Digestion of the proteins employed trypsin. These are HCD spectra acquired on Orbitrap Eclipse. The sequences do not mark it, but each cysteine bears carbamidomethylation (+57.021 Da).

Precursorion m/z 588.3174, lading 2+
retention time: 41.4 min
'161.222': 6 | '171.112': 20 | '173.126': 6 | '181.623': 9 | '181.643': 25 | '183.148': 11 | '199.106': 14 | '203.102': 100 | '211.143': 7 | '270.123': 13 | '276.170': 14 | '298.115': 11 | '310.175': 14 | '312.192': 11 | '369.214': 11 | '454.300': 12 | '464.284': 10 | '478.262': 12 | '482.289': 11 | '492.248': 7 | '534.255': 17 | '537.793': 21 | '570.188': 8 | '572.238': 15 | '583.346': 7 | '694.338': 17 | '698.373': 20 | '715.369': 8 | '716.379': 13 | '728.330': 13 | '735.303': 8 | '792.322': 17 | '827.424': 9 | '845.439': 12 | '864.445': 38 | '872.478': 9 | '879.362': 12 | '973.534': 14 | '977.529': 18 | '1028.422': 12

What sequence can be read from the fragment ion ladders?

Precursor (2+) at m/z 588.3174: neutral mass 1174.620 Da.

Start at 19.018 (water plus a proton) and follow the y series from the C-terminus:
y2 203.102: +184.084 = a gap that fits P + S (order open)
y4 478.262: +275.160 = a gap that fits F + K (order open)
y6 694.338: +216.076 = a gap that fits D + T, or E + S (order open)
y8 864.445: +170.107 = a gap that fits A + V, or G + L/I (order open)
y9 977.529: +113.084 = L/I
From the end of the y ladder to the whole peptide (MH+): 198.10 = a gap that fits P + T (order open)

b ladder as read from the N-terminus, with a proton (1.007) as the base:
b2 199.106: +198.099 = a gap that fits P + T (order open)
b3 312.192: +113.086 = L/I
b4 369.214: +57.022 = G
b5 482.289: +113.075 = L/I
b6 583.346: +101.057 = T
b7 698.373: +115.027 = D
b8 845.439: +147.066 = F
b9 973.534: +128.095 = K
Last b ion to whole peptide (MH+, less water): 184.08 = a gap that fits P + S (order open)

Partial sequence: <198.099>LGLTDFK<184.084>. Read L as L or I.

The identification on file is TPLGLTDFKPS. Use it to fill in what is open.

198.099: TP, 198.100 by calculation
184.084: PS, 184.085 by calculation
Its calculated mass is 1174.623 Da, and the precursor gives 1174.620.

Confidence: 99%
Identified fragments:
- 203.102: y2
- 864.445: y8
- 537.793: y10^2+
- 698.373: b7
- 171.112: a2
- 977.529: y9
- 694.338: y6
- 973.534: b9
- 199.106: b2
- 276.170: int. FK
- 454.300: a5
- 478.262: y4
- 845.439: b8
- 482.289: b5
- 183.148: int. PL-28
- 312.192: b3
- 369.214: b4
- 464.284: b5-18
- 827.424: b8-18
- 211.143: int. PL
- 583.346: b6
- 492.248: int. TDFK